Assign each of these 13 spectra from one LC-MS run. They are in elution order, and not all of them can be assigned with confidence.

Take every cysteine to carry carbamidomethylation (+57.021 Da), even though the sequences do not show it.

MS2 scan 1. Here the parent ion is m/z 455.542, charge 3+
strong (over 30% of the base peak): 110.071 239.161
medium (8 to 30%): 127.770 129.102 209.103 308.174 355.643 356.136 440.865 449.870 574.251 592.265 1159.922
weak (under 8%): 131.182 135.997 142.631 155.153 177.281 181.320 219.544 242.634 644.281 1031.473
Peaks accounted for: none
Suggested sequence: unidentified

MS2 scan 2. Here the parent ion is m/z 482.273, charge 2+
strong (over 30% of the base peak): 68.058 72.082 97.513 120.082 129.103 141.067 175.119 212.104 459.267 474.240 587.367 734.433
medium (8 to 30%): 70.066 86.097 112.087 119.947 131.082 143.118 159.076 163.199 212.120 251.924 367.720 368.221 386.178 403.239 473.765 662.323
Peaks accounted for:
V immonium 72.082
R-17 immonium 112.087
F immonium 120.082
a_2 131.082
b_2-18 141.067
b_2 159.076
y_1 175.119
b_3-18 212.104
y_6^2+ 367.720
y_7^2+ 403.239
y_4 459.267
precursor-17^2+ 473.765
y_5 587.367
y_6 734.433
Suggested sequence: GTAFKNVAR - 95%
Share of listed intensity explained: 55% | Bonds covered: 5 of 8 | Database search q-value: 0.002 | Residues whose order the peaks leave open: G1-T2, N6-A8

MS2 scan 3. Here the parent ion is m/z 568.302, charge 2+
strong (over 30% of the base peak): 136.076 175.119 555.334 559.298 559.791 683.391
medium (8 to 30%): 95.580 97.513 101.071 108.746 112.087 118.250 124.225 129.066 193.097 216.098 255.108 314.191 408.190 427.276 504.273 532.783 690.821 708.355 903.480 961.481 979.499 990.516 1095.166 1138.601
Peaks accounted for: none
Suggested sequence: none found

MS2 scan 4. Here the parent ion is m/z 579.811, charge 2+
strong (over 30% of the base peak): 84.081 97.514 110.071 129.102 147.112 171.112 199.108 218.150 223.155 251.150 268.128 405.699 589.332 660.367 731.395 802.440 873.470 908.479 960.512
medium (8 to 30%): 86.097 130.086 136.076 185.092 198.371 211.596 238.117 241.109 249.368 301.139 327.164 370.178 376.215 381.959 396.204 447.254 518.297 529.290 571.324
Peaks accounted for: none
Suggested sequence: no peptide assigned

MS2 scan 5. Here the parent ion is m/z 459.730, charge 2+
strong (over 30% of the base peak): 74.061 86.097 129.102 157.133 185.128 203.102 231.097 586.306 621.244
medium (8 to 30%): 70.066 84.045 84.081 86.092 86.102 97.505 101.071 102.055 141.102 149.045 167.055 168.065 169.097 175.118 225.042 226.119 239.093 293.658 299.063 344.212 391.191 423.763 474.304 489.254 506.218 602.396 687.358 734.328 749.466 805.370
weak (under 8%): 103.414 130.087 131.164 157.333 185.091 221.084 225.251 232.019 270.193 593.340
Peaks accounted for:
T immonium 74.061
L/I immonium 86.097
a_2 157.133
y_1 175.118
b_2 185.128
y_3 391.191
y_4 506.218
y_5 621.244
y_6 734.328
y_7 805.370
Suggested sequence: LALDDTDR - 98%
Share of listed intensity explained: 39% | Bonds covered: 6 of 7 | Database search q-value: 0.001 | Residues whose order the peaks leave open: T6-D7

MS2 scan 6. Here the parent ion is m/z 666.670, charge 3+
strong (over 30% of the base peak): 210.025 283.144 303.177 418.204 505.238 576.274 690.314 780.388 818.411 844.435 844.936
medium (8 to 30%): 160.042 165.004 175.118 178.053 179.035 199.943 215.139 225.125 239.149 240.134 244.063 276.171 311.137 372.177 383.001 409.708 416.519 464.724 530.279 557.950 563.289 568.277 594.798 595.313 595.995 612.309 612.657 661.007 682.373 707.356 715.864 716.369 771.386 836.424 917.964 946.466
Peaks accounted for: none
Suggested sequence: unknown

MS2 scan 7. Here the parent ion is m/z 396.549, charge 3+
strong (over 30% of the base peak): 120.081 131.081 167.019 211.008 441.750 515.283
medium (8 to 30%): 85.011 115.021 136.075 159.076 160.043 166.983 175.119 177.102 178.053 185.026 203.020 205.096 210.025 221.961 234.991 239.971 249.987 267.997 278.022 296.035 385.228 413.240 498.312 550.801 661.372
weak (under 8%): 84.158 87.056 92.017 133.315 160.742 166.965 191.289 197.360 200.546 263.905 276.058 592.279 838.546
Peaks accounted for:
F immonium 120.081
a_2 131.081
Y immonium 136.075
b_2 159.076
y_1 175.119
int. FG-28 177.102
int. FG 205.096
y_3-17 385.228
y_6^2+ 413.240
y_7^2+ 441.750
y_4-17 498.312
y_8^2+ 515.283
y_9^2+ 550.801
y_5-17 661.372
Suggested sequence: SAFGFYLARR - 98%
Share of listed intensity explained: 49% | Bonds covered: 5 of 9 | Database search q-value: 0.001 | Residues whose order the peaks leave open: F5-R9

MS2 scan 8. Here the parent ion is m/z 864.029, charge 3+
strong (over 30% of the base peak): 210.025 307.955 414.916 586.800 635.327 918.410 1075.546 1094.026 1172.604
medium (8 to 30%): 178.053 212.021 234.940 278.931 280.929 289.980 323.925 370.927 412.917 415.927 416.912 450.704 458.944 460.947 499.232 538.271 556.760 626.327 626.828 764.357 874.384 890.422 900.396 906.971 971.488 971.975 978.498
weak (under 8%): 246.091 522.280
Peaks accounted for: none
Suggested sequence: no confident match

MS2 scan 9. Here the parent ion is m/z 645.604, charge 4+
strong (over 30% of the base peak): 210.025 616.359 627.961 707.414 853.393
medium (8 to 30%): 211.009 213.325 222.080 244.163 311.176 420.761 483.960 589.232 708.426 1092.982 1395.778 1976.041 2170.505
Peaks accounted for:
y_2 244.163
y_11^2+ 616.359
y_6 707.414
b_7 853.393
Suggested sequence: [Gln->pyro-Glu]-QTSPWRNPLVWPTNVIPTKHPK - 60%; or anything else - 40%

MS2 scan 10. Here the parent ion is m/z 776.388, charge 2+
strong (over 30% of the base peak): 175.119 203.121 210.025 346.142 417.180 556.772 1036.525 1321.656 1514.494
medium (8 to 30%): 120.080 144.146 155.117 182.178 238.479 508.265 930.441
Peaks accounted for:
F immonium 120.080
y_1 175.119
a_2 203.121
b_3 346.142
b_4 417.180
y_3 508.265
y_8 1036.525
y_11 1321.656
Suggested sequence: VMDAVTEQAVWFR - 90%
Share of listed intensity explained: 53% | Bonds covered: 6 of 12 | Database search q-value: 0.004 | Residues whose order the peaks leave open: V1-M2, T6-V10, W11-F12

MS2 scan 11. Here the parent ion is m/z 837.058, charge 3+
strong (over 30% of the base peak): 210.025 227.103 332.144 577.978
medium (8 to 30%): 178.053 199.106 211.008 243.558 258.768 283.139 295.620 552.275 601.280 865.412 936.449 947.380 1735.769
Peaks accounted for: none
Suggested sequence: none found

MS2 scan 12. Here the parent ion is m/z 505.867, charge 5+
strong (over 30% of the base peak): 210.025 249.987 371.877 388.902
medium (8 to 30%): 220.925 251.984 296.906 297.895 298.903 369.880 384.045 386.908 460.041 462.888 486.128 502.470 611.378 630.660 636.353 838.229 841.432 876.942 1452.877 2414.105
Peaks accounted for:
precursor-17^5+ 502.470
b_5 611.378
b_16^3+ 630.660
y_5 636.353
b_14^2+ 841.432
b_15^2+ 876.942
Suggested sequence: IRELVDHSFRDVVDAHFVGWK - 60%; or anything else - 40%

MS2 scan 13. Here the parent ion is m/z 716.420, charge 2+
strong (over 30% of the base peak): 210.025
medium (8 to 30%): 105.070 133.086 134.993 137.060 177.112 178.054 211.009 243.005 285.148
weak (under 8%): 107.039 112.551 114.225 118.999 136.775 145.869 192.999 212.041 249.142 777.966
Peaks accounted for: none
Suggested sequence: no confident match

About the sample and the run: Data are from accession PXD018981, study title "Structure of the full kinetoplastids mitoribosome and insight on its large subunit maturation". Organisms in this study: Leishmania tarentolae and Trypanosoma cruzi cruzi. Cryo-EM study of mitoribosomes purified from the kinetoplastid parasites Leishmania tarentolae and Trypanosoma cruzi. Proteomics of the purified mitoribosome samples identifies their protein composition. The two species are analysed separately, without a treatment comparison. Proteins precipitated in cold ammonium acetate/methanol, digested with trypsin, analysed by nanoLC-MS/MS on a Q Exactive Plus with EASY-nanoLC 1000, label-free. The proteins were cleaved with trypsin.